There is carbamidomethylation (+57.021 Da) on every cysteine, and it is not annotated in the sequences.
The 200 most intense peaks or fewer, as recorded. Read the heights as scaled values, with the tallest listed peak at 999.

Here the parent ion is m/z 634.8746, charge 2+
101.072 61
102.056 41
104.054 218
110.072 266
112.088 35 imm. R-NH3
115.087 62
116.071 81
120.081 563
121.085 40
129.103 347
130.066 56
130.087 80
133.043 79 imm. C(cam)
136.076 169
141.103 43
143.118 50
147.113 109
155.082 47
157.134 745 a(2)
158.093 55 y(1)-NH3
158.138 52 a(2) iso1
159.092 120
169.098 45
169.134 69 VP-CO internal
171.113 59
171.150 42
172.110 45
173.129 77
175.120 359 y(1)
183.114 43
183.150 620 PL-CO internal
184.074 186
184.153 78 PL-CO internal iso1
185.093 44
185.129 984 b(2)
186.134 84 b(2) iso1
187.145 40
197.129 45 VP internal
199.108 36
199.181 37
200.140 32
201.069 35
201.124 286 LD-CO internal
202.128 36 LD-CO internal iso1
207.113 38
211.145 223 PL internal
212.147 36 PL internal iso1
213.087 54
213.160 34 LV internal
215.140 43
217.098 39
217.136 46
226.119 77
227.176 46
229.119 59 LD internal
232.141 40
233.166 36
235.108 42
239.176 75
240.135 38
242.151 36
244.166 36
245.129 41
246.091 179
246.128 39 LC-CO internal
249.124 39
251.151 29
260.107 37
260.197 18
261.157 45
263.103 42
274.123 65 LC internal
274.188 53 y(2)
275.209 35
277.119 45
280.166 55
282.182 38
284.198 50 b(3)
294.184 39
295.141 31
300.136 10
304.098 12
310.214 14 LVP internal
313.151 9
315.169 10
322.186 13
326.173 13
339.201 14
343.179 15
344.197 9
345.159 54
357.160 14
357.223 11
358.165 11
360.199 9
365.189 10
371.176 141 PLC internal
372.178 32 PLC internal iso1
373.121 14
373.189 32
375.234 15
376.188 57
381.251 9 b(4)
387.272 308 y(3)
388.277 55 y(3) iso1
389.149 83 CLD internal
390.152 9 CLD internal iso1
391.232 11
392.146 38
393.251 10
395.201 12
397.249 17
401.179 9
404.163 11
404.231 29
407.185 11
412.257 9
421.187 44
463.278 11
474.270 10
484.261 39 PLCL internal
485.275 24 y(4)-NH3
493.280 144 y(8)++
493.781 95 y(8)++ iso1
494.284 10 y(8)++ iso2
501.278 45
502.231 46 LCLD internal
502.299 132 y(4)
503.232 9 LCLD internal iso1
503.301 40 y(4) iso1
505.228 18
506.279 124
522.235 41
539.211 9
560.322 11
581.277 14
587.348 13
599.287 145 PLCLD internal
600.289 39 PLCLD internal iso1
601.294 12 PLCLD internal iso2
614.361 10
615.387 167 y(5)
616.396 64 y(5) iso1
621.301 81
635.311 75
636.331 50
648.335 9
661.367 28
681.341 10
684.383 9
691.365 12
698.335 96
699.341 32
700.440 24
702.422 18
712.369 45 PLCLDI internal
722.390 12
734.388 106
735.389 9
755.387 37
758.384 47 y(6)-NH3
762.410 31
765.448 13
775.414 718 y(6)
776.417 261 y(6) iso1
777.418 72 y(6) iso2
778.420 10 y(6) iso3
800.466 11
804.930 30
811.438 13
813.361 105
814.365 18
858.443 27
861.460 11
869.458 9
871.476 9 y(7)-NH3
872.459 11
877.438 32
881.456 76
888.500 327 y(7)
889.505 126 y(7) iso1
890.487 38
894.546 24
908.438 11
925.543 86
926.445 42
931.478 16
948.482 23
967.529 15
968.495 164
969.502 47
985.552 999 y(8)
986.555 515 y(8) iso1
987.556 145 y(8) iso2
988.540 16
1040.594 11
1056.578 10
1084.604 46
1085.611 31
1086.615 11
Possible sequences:
#1 ALVPLCLDIVR (99%)
Modified residues: only the fixed ones; Calculated monoisotopic mass: 1267.7322 Da; Bond coverage: 9 of 10; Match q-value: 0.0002; Protein: Protein transporter sec72 (NCU07658, Q7SAX4); Protein's organism: Neurospora crassa

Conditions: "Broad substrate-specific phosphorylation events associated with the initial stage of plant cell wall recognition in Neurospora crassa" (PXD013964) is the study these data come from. Organism of origin: Neurospora crassa. Conditions of this sample: strain: FGSC 2489; genotype: wild type; medium: Vogel's salts, pre-grown on 2% sucrose; treatment: cellobiose; dose: 0.5%; time: 2 minute. The protein sample was treated with trypsin for digestion. Mass spectrometer used: Q Exactive.